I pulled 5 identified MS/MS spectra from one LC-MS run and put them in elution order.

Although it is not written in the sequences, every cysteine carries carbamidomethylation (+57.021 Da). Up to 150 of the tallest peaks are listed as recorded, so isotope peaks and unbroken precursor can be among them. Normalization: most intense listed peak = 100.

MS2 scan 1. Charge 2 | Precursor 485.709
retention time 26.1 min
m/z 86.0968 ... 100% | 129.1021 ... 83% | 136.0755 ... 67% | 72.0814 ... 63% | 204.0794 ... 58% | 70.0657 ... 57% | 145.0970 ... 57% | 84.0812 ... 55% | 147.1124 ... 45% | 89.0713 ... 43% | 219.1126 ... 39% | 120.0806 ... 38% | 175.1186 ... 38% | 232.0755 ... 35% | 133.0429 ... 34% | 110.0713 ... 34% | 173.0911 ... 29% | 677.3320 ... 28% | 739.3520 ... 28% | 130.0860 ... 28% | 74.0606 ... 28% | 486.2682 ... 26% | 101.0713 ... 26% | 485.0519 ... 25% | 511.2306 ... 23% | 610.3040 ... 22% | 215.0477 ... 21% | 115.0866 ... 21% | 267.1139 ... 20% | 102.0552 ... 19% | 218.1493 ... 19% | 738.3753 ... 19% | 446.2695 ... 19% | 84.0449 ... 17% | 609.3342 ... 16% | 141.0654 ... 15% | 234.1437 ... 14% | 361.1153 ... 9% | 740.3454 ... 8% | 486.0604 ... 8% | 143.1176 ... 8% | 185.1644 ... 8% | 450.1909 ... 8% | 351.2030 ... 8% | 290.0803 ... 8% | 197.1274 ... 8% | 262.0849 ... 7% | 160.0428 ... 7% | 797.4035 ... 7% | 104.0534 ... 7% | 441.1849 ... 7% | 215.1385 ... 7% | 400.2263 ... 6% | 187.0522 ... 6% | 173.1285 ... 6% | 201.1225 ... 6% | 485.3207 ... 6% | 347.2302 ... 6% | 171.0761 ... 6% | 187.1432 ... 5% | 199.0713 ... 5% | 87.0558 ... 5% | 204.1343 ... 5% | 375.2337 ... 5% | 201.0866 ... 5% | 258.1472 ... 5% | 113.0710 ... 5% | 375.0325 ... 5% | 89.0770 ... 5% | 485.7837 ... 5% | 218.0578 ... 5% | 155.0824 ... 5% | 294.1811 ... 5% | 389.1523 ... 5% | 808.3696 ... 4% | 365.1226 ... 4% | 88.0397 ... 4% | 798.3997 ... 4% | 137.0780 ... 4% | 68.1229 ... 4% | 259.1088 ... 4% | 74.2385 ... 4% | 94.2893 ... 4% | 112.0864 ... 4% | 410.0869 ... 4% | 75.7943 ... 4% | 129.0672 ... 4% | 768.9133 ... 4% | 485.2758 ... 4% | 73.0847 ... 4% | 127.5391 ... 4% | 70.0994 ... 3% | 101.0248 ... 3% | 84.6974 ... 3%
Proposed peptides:
#1 ACEVCGFK, probability 99%
Calculated mass: 969.4048 Da | Observed mass: 969.403 Da
Peak identities: imm(V) 72.0814, imm(V) isotope 73.0847, imm(E-H2O) 84.0449, imm(K-NH3) 84.0812, imm(E) 102.0552, imm(F) 120.0806, y1-H2O 129.1021, y1-NH3 130.0860, imm(C(cam)) 133.0429, y1 147.1124, a2 204.0794, b2 232.0755, y2 294.1811, y3 351.2030, b3 361.1153, y7-H2O²⁺ 441.1849, y7²⁺ 450.1909, y4 511.2306, y5 610.3040, y6 739.3520

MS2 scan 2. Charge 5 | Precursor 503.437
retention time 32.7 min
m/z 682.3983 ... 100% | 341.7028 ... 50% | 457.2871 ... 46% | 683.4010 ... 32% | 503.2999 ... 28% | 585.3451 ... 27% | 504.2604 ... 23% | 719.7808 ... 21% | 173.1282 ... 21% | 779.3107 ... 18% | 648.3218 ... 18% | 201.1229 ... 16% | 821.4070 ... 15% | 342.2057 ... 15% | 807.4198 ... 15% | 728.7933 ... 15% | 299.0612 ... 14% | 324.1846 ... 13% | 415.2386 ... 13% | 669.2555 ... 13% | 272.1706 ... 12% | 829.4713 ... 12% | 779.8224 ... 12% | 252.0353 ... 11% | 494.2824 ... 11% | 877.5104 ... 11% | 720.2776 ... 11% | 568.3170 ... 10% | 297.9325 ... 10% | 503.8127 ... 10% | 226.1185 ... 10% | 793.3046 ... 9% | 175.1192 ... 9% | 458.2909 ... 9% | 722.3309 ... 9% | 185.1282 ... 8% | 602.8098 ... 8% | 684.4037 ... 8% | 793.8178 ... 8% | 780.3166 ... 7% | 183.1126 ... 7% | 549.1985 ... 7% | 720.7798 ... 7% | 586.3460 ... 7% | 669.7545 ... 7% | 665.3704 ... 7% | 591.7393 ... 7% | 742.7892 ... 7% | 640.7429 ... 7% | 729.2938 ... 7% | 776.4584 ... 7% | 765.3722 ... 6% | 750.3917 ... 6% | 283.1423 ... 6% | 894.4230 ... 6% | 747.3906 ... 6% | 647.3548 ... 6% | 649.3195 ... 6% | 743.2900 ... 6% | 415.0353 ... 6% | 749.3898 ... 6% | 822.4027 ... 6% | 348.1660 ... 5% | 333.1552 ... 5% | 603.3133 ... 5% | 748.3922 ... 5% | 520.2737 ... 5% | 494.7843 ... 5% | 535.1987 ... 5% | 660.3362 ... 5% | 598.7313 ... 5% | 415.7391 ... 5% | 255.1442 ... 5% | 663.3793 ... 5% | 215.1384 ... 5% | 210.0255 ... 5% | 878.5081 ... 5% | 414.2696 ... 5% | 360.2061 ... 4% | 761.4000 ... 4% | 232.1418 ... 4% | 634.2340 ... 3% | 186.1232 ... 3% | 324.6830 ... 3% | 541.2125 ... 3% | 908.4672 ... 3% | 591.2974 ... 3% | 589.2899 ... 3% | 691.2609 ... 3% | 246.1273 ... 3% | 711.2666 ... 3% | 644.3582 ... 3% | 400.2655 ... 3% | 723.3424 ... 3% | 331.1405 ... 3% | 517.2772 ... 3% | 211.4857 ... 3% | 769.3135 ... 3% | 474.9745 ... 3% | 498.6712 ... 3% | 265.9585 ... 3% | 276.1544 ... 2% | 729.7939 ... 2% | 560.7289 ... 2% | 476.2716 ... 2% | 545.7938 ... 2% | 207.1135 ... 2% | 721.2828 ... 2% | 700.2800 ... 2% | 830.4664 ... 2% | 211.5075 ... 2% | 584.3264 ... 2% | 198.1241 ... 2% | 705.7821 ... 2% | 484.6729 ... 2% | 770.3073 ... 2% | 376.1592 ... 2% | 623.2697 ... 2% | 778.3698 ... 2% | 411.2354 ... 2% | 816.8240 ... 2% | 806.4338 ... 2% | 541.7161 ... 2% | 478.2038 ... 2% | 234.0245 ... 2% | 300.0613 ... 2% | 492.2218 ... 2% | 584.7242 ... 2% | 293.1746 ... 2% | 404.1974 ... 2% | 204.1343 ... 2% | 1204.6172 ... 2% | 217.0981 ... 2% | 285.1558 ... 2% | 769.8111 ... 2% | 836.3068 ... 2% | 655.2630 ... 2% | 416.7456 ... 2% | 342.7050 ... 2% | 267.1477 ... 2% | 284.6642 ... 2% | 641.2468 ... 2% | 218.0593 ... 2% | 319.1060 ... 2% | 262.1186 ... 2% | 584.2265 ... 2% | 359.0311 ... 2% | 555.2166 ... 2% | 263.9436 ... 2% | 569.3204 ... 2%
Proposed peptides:
#1 VTGCNTEHHCIGGGGFFPQGKPR, probability 99%
Calculated mass: 2512.1488 Da | Observed mass: 2512.149 Da
Peak identities: a2 173.1282, y1 175.1192, b2-H2O 183.1126, GK internal 186.1232, PQ-CO internal 198.1241, b2 201.1229, GC internal 218.0593, PQ internal 226.1185, y2-NH3 255.1442, GGF internal 262.1186, y2 272.1706, y5-NH3²⁺ 284.6642, IGGG internal 285.1558, y5²⁺ 293.1746, TGC internal 319.1060, CIG internal 331.1405, y6²⁺ 341.7028, y6²⁺ isotope 342.2057, y6²⁺ 2nd isotope 342.7050, y3 400.2655, PQGK internal 411.2354, y7²⁺ 415.2386, y7²⁺ isotope 415.7391, y4 457.2871, y4 isotope 458.2909, y9²⁺ 517.2772, y10²⁺ 545.7938, y5-NH3 568.3170, y5-NH3 isotope 569.3204, y5 585.3451, y5 isotope 586.3460, b10²⁺ 598.7313, y12²⁺ 602.8098, y12²⁺ isotope 603.3133, y6-NH3 665.3704, y6 682.3983, y6 isotope 683.4010, y6 2nd isotope 684.4037, b15²⁺ 769.3135, b15²⁺ isotope 769.8111, b15²⁺ 2nd isotope 770.3073, y7 829.4713, y12 1204.6172

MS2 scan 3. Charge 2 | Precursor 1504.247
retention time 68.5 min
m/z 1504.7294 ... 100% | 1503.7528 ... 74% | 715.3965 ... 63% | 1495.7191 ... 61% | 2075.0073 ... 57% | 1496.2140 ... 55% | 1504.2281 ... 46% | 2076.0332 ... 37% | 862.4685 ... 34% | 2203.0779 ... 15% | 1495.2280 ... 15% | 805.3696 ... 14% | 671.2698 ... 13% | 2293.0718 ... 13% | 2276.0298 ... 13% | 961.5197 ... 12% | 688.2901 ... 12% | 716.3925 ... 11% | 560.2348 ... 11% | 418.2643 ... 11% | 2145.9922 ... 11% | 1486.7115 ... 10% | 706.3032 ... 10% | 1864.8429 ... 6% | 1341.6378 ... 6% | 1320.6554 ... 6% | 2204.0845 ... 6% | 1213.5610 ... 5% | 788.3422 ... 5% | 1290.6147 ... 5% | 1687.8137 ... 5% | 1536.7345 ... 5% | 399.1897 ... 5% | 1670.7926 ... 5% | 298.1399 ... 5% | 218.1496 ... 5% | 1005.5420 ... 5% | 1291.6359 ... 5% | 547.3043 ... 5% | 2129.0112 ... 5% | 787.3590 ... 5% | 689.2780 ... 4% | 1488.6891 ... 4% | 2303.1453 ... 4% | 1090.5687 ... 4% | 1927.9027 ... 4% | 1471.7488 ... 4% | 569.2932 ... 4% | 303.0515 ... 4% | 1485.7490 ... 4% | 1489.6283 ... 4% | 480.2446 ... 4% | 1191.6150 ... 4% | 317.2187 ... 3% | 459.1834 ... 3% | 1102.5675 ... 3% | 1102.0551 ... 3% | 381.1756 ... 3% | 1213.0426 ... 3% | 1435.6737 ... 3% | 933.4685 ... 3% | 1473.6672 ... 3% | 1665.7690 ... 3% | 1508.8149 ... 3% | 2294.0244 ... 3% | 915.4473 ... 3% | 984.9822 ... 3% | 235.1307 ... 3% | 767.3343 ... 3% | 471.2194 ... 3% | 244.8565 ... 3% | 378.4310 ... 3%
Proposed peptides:
#1 QFAETEVKPLAQETDETEVFPAETVAK, probability 99%
Calculated mass: 3006.4710 Da | Observed mass: 3006.479 Da
Peak identities: y2 218.1496, PAE internal 298.1399, y3 317.2187, y4 418.2643, b4-NH3 459.1834, y5 547.3043, b5-NH3 560.2348, PAETVA internal 569.2932, b6-H2O 688.2901, b6-NH3 689.2780, b6 706.3032, y7 715.3965, b7-H2O 787.3590, b7-NH3 788.3422, b7 805.3696, y8 862.4685, b8-H2O 915.4473, b8 933.4685, y9 961.5197, y10 1090.5687, y20²⁺ 1102.0551, y11 1191.6150, y12 1320.6554, y13 1435.6737, b13 1471.7488, precursor-H2O²⁺ 1495.2280, precursor-NH3²⁺ 1495.7191, precursor-NH3²⁺ isotope 1496.2140, precursor²⁺ 1504.2281, precursor²⁺ isotope 1504.7294, y14 1536.7345, y15 1665.7690, b15-NH3 1670.7926, b15 1687.8137, y17 1864.8429, y19 2075.0073, b19-NH3 2129.0112, b19 2145.9922, y20 2203.0779, y20 isotope 2204.0845, b20-NH3 2276.0298, b20 2293.0718

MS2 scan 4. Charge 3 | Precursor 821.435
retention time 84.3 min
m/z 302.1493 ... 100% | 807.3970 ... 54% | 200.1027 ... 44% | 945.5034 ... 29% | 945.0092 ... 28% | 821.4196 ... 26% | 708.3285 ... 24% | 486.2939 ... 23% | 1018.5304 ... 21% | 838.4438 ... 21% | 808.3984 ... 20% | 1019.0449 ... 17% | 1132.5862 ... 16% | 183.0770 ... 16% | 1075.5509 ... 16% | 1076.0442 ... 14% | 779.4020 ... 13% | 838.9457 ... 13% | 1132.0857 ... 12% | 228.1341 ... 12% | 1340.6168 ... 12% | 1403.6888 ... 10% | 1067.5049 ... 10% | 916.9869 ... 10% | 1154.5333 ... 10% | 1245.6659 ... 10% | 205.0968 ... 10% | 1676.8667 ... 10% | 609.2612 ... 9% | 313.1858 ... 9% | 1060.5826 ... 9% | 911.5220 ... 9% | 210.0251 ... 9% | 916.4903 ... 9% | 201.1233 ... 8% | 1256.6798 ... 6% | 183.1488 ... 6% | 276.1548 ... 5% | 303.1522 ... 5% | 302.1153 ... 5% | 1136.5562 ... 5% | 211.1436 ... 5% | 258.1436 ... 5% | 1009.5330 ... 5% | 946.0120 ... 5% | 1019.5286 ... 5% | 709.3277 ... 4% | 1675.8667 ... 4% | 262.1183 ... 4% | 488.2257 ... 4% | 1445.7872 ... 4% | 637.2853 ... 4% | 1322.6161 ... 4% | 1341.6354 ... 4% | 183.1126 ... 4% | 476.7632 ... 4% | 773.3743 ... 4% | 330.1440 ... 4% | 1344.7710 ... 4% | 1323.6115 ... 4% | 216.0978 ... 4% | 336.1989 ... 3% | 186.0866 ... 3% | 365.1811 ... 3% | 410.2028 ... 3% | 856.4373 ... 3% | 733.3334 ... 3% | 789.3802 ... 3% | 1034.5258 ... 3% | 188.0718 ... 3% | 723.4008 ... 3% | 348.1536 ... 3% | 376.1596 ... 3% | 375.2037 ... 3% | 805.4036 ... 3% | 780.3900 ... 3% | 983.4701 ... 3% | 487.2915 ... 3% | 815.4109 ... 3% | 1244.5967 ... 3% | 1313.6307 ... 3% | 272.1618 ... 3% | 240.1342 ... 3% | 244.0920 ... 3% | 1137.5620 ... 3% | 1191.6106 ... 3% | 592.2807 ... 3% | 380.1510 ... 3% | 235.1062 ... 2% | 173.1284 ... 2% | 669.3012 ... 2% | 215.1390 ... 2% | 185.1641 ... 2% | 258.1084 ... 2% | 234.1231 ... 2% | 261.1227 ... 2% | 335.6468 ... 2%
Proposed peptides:
#1 AQLNFGGVTETVVIRDEFPLEK, probability 99%
Calculated mass: 2461.2853 Da | Observed mass: 2461.283 Da
Peak identities: b2-NH3 183.0770, b2 200.1027, y2-H2O 258.1436, FGG internal 262.1183, y2 276.1548, b3 313.1858, LNF internal 375.2037, NFGG internal 376.1596, b4-NH3 410.2028, y4 486.2939, y12²⁺ 723.4008, y13-NH3²⁺ 779.4020, y14²⁺ 838.4438, y14²⁺ isotope 838.9457, y16²⁺ 916.4903, y16²⁺ isotope 916.9869, y17²⁺ 945.0092, y17²⁺ isotope 945.5034, y17²⁺ 2nd isotope 946.0120, y18-H2O²⁺ 1009.5330, y18²⁺ 1018.5304, y19²⁺ 1075.5509, y19²⁺ isotope 1076.0442, y20²⁺ 1132.0857, y20²⁺ isotope 1132.5862, y10 1245.6659, y11 1344.7710, y12 1445.7872, y14 1675.8667

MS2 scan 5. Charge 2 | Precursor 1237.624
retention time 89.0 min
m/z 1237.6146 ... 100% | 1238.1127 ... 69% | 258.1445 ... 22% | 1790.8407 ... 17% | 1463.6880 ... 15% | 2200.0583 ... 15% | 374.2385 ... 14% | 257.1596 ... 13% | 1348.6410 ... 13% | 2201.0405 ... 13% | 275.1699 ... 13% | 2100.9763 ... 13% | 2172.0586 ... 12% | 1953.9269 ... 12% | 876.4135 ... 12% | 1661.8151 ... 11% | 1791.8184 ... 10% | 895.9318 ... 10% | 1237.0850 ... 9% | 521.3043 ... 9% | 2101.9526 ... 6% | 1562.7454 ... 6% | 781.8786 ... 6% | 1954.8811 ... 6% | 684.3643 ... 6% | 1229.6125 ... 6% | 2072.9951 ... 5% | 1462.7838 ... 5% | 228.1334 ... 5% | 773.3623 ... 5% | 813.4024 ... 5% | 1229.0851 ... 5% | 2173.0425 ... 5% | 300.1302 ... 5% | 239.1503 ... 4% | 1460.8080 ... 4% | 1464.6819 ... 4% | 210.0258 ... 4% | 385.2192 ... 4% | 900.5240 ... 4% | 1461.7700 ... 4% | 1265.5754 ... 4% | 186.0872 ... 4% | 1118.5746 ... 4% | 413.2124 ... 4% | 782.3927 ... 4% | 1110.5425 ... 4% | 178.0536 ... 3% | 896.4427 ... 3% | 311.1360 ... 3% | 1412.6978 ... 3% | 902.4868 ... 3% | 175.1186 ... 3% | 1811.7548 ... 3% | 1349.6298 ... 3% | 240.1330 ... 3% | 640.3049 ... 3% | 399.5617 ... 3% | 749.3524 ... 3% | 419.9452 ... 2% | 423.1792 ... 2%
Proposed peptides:
#1 GQNILGYRPYADDVVEYFVQK, probability 99%
Calculated mass: 2473.2278 Da | Observed mass: 2473.233 Da
Peak identities: b2 186.0872, NI internal 228.1334, y2-H2O 257.1596, y2-NH3 258.1445, y2 275.1699, b3 300.1302, YF internal 311.1360, y3 374.2385, a4 385.2192, b4 413.2124, y4 521.3043, y5 684.3643, b14-NH3²⁺ 773.3623, b14²⁺ 781.8786, y6 813.4024, b16²⁺ 895.9318, b8 902.4868, precursor-NH3²⁺ 1229.0851, precursor²⁺ 1237.6146, precursor²⁺ isotope 1238.1127, b12 1348.6410, b13 1463.6880, b13 isotope 1464.6819, b14 1562.7454, b15 1661.8151, b16 1790.8407, b17 1953.9269, a18 2072.9951, b18 2100.9763, a19 2172.0586, b19 2200.0583

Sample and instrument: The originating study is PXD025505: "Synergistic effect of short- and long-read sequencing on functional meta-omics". Experimental condition: organism: human gut metagenome; material: feces; clinical group: healthy; extract: protein fraction from sequential DNA/RNA/protein extraction, in-gel tryptic digest. Protein cleavage by trypsin. Acquisition instrument: Q Exactive HF.